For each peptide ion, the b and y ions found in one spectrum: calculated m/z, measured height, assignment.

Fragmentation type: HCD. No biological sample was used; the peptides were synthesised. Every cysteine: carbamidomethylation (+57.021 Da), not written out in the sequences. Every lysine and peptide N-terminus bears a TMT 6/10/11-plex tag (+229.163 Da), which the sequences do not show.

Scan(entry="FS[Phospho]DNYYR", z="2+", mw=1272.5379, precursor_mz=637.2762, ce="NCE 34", msms=[(175.119,0.700,"y1"),(338.182,0.160,"y2"),(377.239,0.180,"b1"),(501.246,0.130,"y3"),(544.237,0.040,"b2"),(615.289,1.000,"y4"),(659.264,0.130,"b3"),(730.315,0.190,"y5"),(773.307,0.120,"b4"),(936.370,0.110,"b5"),(1099.433,0.030,"b6")])

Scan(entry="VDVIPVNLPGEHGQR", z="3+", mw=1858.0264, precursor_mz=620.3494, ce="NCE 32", msms=[(175.119,0.020,"y1"),(249.133,0.020,"y4++"),(329.239,0.010,"b1"),(342.165,0.020,"y6++"),(360.199,0.040,"y3"),(390.691,0.530,"y7++"),(444.266,0.070,"b2"),(447.233,0.050,"y8++"),(497.258,0.090,"y4"),(504.254,0.020,"y9++"),(543.334,0.300,"b3"),(602.315,0.060,"y11++"),(626.300,0.020,"y5"),(656.418,1.000,"b4"),(683.322,0.110,"y6"),(753.471,0.020,"b5"),(780.375,0.950,"y7"),(852.539,0.130,"b6"),(893.459,0.060,"y8"),(966.582,0.220,"b7"),(1007.502,0.130,"y9"),(1079.666,0.050,"b8"),(1106.570,0.020,"y10"),(1203.623,0.030,"y11")])

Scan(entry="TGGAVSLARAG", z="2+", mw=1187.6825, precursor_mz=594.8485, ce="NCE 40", msms=[(147.076,0.100,"y2"),(303.178,0.090,"y3"),(331.218,0.300,"b1"),(374.215,0.200,"y4"),(388.239,0.080,"b2"),(445.261,0.160,"b3"),(487.299,0.150,"y5"),(516.298,0.870,"b4"),(521.814,0.380,"b9++"),(574.331,0.200,"y6"),(615.366,0.730,"b5"),(673.399,0.170,"y7"),(702.398,1.000,"b6"),(744.436,0.080,"y8"),(801.458,0.150,"y9"),(815.482,0.410,"b7"),(858.479,0.480,"y10"),(886.520,0.230,"b8")])

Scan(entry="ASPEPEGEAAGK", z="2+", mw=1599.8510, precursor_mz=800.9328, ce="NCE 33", msms=[(301.207,0.570,"b1"),(376.276,0.120,"y1"),(388.239,0.870,"b2"),(433.297,0.370,"y2"),(494.269,0.290,"y8++"),(504.334,0.090,"y3"),(575.371,0.330,"y4"),(614.335,0.650,"b4"),(761.435,0.350,"y6"),(840.430,0.140,"b6"),(987.531,1.000,"y8"),(1026.494,0.100,"b8"),(1213.626,0.690,"y10"),(1300.658,0.120,"y11")])